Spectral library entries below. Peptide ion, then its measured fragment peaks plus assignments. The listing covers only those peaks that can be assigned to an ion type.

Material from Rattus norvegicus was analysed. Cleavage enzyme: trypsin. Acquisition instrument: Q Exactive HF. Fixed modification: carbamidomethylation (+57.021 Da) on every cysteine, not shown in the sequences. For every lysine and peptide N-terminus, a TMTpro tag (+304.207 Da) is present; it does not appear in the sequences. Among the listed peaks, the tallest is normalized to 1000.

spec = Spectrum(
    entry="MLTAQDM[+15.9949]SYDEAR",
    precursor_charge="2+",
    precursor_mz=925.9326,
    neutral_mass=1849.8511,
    peakList=[(175.1188, 259, "y1+"), (246.1561, 294, "y2+"), (305.2144, 165, "intact tag"), (375.1985, 501, "y3+"), (408.2596, 124, "a1+"), (436.2546, 391, "b1+"), (549.3390, 237, "b2+"), (650.3862, 222, "b3+"), (653.2897, 96, "y5+"), (721.4238, 176, "b4+"), (740.3203, 134, "y6+"), (823.3578, 595, "y7-CH4SO+"), (849.4816, 162, "b5+"), (887.3556, 129, "y7+"), (936.5128, 150, "a6+"), (938.3857, 69, "y8-CH4SO+"), (964.5087, 347, "b6+"), (1066.4407, 72, "y9-CH4SO+"), (1137.4794, 140, "y10-CH4SO+"), (1238.5277, 265, "y11-CH4SO+"), (1302.5299, 62, "y11+"), (1351.6122, 317, "y12-CH4SO+"), (1412.6698, 112, "b10-CH4SO+"), (1415.6113, 82, "y12+"), (1476.6688, 51, "b10+"), (1541.7123, 72, "b11-CH4SO+"), (1658.7285, 148, "b12-H2O+"), (1850.8545, 1000, "p+")]
)
ID confidence: 99%

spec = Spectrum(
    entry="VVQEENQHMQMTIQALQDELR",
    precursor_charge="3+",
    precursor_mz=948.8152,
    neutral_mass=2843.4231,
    peakList=[(110.0712, 956, "imm H"), (175.1189, 228, "y1+"), (288.2032, 235, "y2+"), (305.2146, 186, "intact tag"), (404.2830, 307, "b1+"), (417.2456, 259, "y3+"), (503.3517, 314, "b2+"), (631.4103, 318, "b3+"), (660.3321, 140, "y5+"), (760.4528, 361, "b4+"), (773.4149, 210, "y6+"), (844.4521, 372, "y7+"), (889.4954, 344, "b5+"), (955.4877, 149, "y8-NH3+"), (972.5118, 488, "y8+"), (1003.5383, 422, "b6+"), (1085.5970, 457, "y9+"), (1103.6031, 129, "a7+"), (1131.5974, 1000, "b7+"), (1186.6437, 749, "y10+"), (1240.6606, 335, "a8+"), (1251.6332, 204, "b8-NH3+"), (1268.6564, 716, "b8+"), (1317.6841, 705, "y11+"), (1371.6973, 118, "a9+"), (1399.6949, 379, "b9+"), (1428.7201, 288, "y12-NH3+"), (1445.7428, 920, "y12+"), (1527.7548, 623, "b10+"), (1576.7823, 842, "y13+"), (1658.7937, 189, "b11+"), (1713.8403, 415, "y14+"), (1741.8289, 406, "b12-H2O+"), (1759.8439, 136, "b12+"), (2000.9843, 122, "b14+"), (2441.1528, 122, "y20+")]
)
ID confidence: 99%